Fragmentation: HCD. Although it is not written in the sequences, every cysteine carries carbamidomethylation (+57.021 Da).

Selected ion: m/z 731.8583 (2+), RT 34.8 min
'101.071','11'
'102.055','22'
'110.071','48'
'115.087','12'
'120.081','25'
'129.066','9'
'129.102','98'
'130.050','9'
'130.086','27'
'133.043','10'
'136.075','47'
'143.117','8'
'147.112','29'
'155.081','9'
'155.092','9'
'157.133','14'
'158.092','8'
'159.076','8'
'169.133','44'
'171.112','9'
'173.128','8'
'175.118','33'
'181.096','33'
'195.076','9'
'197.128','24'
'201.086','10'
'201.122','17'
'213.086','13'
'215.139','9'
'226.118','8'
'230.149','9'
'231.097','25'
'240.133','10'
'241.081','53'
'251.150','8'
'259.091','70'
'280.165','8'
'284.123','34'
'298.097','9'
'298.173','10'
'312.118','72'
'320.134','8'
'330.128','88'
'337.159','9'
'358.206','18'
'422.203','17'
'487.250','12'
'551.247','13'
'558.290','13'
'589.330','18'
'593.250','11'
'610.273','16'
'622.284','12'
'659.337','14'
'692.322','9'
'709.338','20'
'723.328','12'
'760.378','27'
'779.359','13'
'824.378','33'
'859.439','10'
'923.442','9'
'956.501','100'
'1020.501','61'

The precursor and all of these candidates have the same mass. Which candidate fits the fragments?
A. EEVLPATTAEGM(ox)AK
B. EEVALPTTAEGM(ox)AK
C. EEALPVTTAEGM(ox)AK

Final answer: C, EEALPVTTAEGM(ox)AK. Number of matched b and y ions: 7 for A, 7 for B and 10 for C.

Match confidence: near certain, 99%
Matched peaks:
- a1, 102.055
- y1-H2O, 129.102
- y1-NH3, 130.086
- y1, 147.112
- y2-NH3, 201.122
- a2, 231.097
- b2-H2O, 241.081
- b2, 259.091
- internal PVT-H2O, 280.165
- internal PVT, 298.173
- b3-H2O, 312.118
- b3, 330.128
- y4-CH4SO, 358.206
- y4, 422.203
- y5-CH4SO, 487.250
- y5, 551.247
- y11-H2O²⁺, 558.290
- y6, 622.284
- y7-CH4SO, 659.337
- y7, 723.328
- y8-CH4SO, 760.378
- y8, 824.378
- y9, 923.442
- y10-CH4SO, 956.501
- y10, 1020.501